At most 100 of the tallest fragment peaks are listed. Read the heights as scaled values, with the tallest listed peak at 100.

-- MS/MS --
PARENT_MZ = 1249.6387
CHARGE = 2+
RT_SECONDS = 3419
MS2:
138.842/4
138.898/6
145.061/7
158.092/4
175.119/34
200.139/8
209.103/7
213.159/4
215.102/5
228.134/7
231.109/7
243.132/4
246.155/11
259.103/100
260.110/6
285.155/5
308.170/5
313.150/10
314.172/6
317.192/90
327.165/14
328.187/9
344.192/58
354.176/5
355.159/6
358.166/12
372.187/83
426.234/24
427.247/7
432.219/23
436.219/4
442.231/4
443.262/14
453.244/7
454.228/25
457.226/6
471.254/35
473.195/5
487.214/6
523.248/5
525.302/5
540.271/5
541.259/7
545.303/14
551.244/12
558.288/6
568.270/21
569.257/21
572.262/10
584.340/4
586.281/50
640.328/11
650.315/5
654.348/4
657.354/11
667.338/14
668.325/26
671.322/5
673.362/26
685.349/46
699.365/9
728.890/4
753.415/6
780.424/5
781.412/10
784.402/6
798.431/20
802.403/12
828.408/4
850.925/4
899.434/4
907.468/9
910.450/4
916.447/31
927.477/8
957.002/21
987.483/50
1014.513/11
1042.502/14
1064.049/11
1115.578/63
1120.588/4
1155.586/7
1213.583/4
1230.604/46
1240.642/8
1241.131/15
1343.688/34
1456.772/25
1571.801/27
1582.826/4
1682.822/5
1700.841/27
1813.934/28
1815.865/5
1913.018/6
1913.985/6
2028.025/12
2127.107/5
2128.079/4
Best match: SGNIVDVLEDLLDKANEQLDAAR
Estimated confidence: 99%
Elemental formula: C105H176N30O40
Error: -1.3 ppm
Cleavages seen: 21 of 22
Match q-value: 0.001
Observed mass: 2497.263 Da
Residues whose order the peaks leave open: S1-G2
Assignments: b2+ at 145.06, y1-NH3+ at 158.09, y1+ at 175.12, internal KA at 200.14, internal IV at 213.16, internal VD at 215.10, internal NI at 228.13, a3+ at 231.11, internal LE at 243.13, y2+ at 246.16, b3+ at 259.10, internal GNI at 285.16, internal VDV at 314.17, y3+ at 317.19, internal IVD at 328.19, a4+ at 344.19, b4-H2O+ at 354.18, b4-NH3+ at 355.16, b4+ at 372.19, y4+ at 432.22, internal NIVD at 442.23, a5+ at 443.26, b5-H2O+ at 453.24, b5-NH3+ at 454.23, internal DVLE at 457.23, b5+ at 471.25, y5+ at 545.30, a6+ at 558.29, b6-H2O+ at 568.27, b6-NH3+ at 569.26, b6+ at 586.28, a7+ at 657.35, b7-H2O+ at 667.34, b7-NH3+ at 668.33, y6+ at 673.36, b7+ at 685.35, y13++ at 728.89, b8-H2O+ at 780.42, b8-NH3+ at 781.41, b8+ at 798.43, y7+ at 802.40, y15++ at 850.93, y16++ at 907.47, b9-NH3+ at 910.45, y8+ at 916.45, b9+ at 927.48, y17++ at 957.00, y9+ at 987.48, y18++ at 1014.51, b10+ at 1042.50, y19++ at 1064.05, y10+ at 1115.58, y20++ at 1120.59, b11+ at 1155.59, y11-NH3+ at 1213.58, y11+ at 1230.60, parent-H2O++ at 1240.64, parent-NH3++ at 1241.13, y12+ at 1343.69, y13+ at 1456.77, y14+ at 1571.80, b15+ at 1582.83, y15-H2O+ at 1682.82, y15+ at 1700.84, y16+ at 1813.93, y18+ at 2028.03

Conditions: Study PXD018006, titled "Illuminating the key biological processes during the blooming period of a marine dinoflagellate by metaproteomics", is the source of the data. The sample originates from Prorocentrum donghaiense. Experimental condition: material: cells (field phytoplankton); setting: coastal sea, dinoflagellate bloom area; extract: tryptic peptides, high-pH reversed-phase fraction. The proteins had been digested by trypsin. Run on Q Exactive HF, fragmented with HCD.